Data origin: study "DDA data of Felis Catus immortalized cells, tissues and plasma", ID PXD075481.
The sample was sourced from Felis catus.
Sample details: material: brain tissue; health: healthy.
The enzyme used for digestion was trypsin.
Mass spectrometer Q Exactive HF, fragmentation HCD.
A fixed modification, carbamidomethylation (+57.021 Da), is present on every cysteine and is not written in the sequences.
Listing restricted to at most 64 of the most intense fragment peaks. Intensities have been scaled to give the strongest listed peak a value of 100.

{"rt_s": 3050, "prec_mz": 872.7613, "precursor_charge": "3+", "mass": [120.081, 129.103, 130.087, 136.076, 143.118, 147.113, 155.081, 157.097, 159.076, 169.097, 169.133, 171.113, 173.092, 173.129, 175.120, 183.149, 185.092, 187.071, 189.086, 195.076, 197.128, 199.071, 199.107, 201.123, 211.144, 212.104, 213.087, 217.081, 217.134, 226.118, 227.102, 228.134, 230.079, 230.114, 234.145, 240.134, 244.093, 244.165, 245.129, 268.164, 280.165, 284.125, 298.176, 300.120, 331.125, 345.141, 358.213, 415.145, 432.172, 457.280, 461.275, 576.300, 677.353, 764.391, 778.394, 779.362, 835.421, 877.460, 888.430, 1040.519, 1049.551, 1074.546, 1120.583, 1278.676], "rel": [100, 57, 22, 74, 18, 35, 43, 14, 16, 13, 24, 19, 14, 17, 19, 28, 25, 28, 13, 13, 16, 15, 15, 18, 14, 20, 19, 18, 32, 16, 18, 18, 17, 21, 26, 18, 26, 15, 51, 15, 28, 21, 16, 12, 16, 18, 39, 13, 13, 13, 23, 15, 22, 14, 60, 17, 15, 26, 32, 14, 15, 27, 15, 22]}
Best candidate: ASNPFLVATQDSETDYVTTDNLSK
Conf.: strong
Also possible: nothing close
Modifications: none
Formula: C112H174N28O44
Calculated mass: 2615.2239 Da
Precursor mass error: +14.6 ppm
Bonds covered: 9 of 23
Observed mass: 2615.262 Da
Residues the ladder does not order: A1-S2, N3-D15, N21-L22
Assignments:
147.11 y1+
234.15 y2+
461.28 y4+
576.30 y5+
677.35 y6+
778.39 y7+
877.46 y8+
1040.52 y9+
159.08 b2+
129.10 y1-H2O+
130.09 y1-NH3+
331.13 int(QDS)
345.14 int(TQD)
358.21 int(PFL)
432.17 int(TQDS)
457.28 int(PFLV)
120.08 F immonium
136.08 Y immonium